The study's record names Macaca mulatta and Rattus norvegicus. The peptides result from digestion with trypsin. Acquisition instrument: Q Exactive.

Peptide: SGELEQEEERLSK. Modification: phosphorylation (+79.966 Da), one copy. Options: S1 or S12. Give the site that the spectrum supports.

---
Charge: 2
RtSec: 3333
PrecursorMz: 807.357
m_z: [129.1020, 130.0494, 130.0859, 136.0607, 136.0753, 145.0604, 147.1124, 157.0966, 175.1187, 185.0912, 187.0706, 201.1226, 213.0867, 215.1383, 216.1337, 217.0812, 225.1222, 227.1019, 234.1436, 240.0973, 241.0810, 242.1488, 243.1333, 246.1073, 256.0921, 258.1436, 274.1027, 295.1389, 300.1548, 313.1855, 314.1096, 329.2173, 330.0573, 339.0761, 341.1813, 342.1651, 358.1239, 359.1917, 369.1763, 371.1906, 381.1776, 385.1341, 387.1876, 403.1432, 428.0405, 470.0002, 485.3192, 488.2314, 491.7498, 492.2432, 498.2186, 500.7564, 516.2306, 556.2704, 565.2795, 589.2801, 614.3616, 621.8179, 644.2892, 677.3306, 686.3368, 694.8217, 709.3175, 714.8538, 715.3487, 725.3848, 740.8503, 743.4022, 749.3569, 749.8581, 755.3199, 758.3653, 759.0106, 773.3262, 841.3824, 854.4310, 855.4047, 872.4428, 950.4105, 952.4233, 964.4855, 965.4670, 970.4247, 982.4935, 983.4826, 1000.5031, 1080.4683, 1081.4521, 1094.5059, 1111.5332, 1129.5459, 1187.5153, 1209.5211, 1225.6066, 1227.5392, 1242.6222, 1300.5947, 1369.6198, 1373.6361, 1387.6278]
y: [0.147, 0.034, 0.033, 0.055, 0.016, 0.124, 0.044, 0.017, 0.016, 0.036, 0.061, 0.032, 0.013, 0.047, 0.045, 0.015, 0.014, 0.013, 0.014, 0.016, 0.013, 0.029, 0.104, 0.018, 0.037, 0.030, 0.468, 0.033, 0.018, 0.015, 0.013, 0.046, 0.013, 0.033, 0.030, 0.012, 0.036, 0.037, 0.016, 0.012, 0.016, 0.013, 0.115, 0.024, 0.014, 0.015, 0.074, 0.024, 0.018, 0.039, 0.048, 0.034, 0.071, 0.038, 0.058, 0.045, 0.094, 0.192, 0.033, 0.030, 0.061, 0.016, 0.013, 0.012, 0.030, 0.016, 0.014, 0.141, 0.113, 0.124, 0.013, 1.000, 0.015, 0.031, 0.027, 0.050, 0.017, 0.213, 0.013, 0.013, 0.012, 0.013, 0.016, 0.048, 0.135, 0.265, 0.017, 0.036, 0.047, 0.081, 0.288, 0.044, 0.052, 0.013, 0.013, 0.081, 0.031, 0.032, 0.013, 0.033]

The fragment evidence, b2+ at 145.0604, b3+ at 274.1027 and b4+ at 387.1876, agrees with S12 but not with S1. Assigned site S12: SGELEQEEERLS(ph)K.

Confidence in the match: 99%
Matched peaks:
y1+ 147.11
y2+ 314.11
y6+ 841.38
y7+ 970.42
y9+ 1227.54
b2+ 145.06
b3+ 274.10
b4+ 387.19
b5+ 516.23
b6+ 644.29
b7+ 773.33
b10+ 1187.52
b11+ 1300.59
y1-H2O+ 129.10
y1-NH3+ 130.09
y2-H3PO4+ 216.13
y3-H3PO4+ 329.22
y4-H3PO4+ 485.32
y4-H2O+ 565.28
y5-H3PO4+ 614.36
y6-H3PO4+ 743.40
y7-H3PO4+ 872.44
y7-H2O+ 952.42
y8-H3PO4+ 1000.50
y8-H2O+ 1080.47
y8-NH3+ 1081.45
y8-H3PO4++ 500.76
y9-H3PO4+ 1129.55
y9-H2O+ 1209.52
y10-H3PO4+ 1242.62
y10-H3PO4++ 621.82
y11-H3PO4++ 686.34
y12-H3PO4++ 714.85
b3-H2O+ 256.09
b4-H2O+ 369.18
b5-H2O+ 498.22
b7-H2O+ 755.32
b12-H3PO4+ 1369.62
a3+ 246.11
a4+ 359.19
a5+ 488.23
p-H3PO4++ 758.37
internal-GE 187.07
internal-EL-CO 215.14
internal-EL-H2O 225.12
internal-EL 243.13
internal-GEL 300.15
internal-LEQ 371.19